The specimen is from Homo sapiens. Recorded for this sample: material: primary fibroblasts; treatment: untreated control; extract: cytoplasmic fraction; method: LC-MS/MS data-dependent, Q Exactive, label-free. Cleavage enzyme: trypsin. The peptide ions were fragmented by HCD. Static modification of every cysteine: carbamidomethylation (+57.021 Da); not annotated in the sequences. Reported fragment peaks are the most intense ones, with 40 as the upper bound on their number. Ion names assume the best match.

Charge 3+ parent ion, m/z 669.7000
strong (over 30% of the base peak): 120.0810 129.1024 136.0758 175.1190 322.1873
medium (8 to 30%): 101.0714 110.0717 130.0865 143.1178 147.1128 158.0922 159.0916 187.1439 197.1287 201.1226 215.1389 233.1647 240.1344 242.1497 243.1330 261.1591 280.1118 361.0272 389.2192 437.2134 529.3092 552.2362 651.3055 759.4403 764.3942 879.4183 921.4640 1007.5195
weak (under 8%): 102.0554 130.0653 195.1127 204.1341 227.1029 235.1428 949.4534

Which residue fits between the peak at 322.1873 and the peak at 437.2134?
Measured gap 115.0261 versus residue mass 115.0269: a match to aspartate (D).

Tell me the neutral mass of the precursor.
By the relation M = (m/z − 1.00728) × 3, M is 2006.078 Da.

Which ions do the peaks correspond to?
imm Q = 101.0714, imm E = 102.0554, imm F = 120.0810, y1-NH3 = 158.0922, y1 = 175.1190, int(LE-CO) = 215.1389, int(FL-CO) = 233.1647, int(LQ) = 242.1497, int(LE) = 243.1330, int(FL) = 261.1591, y2 = 322.1873, int(LQF) = 389.2192, y3 = 437.2134, y4 = 552.2362, y5 = 651.3055, b6 = 759.4403, y6 = 764.3942, y7 = 879.4183, y8 = 1007.5195

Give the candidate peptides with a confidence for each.
- KLQFLELQKDLVDDFR | high, 99%

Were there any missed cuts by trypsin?
Missed after K1 and K9; count 2.

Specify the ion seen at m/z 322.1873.
m/z 322.1873 is labelled y2, which refers to the last 2 residues (FR), charge 1+.